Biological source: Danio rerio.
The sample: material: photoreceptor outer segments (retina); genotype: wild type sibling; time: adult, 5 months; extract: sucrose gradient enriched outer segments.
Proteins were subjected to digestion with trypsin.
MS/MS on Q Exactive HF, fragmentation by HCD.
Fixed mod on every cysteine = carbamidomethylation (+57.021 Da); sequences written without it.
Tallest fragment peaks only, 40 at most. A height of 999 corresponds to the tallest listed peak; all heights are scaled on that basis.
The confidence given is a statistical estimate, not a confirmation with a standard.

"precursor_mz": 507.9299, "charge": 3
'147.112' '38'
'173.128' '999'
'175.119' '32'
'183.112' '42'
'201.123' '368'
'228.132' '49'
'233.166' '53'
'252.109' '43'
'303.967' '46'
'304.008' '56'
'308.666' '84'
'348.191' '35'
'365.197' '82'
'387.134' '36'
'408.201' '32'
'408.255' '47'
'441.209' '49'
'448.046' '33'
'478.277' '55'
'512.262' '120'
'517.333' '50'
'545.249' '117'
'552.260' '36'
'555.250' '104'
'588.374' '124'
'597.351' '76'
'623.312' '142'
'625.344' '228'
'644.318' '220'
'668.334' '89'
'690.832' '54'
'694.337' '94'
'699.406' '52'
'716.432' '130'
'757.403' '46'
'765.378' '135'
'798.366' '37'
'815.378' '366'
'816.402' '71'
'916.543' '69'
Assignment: VRCEVIAAAFEEK
Conf.: confident
Modifications: only the fixed ones
Mass error: +1.4 ppm
Explained intensity: 18%
Taxon: Danio rerio
Precursor neutral mass: 1520.768 Da
Annotated peaks: 644.318 (b5+), 623.312 (y5+), 765.378 (y7+), 545.249 (b4+), 694.337 (y6+), 757.403 (b6+), 147.112 (y1+), 552.260 (y4+)
Probable second peptide in the scan: VTVQALSGLK [z=2] - 201.123 (b2+), 517.333 (y5+), 588.374 (y6+), 699.406 (b7+), 716.432 (y7+), 916.543 (y9+)